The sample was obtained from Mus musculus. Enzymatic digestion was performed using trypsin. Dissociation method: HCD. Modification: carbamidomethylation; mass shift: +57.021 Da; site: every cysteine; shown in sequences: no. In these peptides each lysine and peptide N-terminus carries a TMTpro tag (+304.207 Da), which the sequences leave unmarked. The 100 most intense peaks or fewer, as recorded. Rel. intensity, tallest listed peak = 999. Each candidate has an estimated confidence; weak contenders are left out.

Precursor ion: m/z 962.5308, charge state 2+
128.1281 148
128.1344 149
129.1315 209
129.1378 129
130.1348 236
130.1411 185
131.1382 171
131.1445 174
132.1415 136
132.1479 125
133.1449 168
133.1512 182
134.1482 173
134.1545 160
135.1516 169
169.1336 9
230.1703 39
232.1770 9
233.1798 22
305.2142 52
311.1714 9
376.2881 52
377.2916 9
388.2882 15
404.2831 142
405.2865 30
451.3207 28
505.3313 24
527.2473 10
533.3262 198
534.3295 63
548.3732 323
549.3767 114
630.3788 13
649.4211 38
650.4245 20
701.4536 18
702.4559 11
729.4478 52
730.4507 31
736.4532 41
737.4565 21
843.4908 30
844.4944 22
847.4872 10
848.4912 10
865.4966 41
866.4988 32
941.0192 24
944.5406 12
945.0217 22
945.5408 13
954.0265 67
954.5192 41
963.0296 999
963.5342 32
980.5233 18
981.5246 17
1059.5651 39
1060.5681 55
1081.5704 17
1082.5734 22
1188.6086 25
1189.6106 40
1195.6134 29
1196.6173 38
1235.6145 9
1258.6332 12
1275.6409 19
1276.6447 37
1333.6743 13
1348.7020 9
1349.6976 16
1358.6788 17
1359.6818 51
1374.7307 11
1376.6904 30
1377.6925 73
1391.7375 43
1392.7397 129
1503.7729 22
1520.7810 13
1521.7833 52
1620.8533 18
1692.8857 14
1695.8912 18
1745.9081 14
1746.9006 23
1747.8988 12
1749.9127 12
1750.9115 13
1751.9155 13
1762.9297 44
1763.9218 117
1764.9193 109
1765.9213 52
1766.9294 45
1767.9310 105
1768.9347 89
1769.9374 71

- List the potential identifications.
  VEPVNTDESTPK
Certainty: 0.99
Alternatives: nothing close

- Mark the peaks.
  reporter: 128.13
reporter: 128.13
reporter: 129.13
reporter: 129.14
reporter: 130.13
reporter: 130.14
reporter: 131.14
reporter: 131.14
reporter: 132.14
reporter: 132.15
reporter: 133.14
reporter: 133.15
reporter: 134.15
reporter: 134.15
reporter: 135.15
cleaved tag: 305.21
int. PVN: 311.17
a1: 376.29
a1 M+1: 377.29
b1: 404.28
b1 M+1: 405.29
y1: 451.32
a2: 505.33
int. PVNTD: 527.25
b2: 533.33
b2 M+1: 534.33
y2: 548.37
y2 M+1: 549.38
b3: 630.38
y3: 649.42
y3 M+1: 650.42
a4: 701.45
a4 M+1: 702.46
b4: 729.45
b4 M+1: 730.45
y4: 736.45
y4 M+1: 737.46
b5: 843.49
b5 M+1: 844.49
y5-H2O: 847.49
y5-H2O M+1: 848.49
y5: 865.50
y5 M+1: 866.50
b6: 944.54
b6 M+1: 945.54
precursor-NH3++: 954.03
y6: 980.52
y6 M+1: 981.52
b7: 1059.57
y7: 1081.57
y7 M+1: 1082.57
b8: 1188.61
y8: 1195.61
y8 M+1: 1196.62
b9: 1275.64
a10: 1348.70
b10-H2O: 1358.68
b10: 1376.69
y10: 1391.74
y11: 1520.78

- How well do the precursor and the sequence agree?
  The error is +1.3 ppm relative to the theoretical m/z of 962.5296.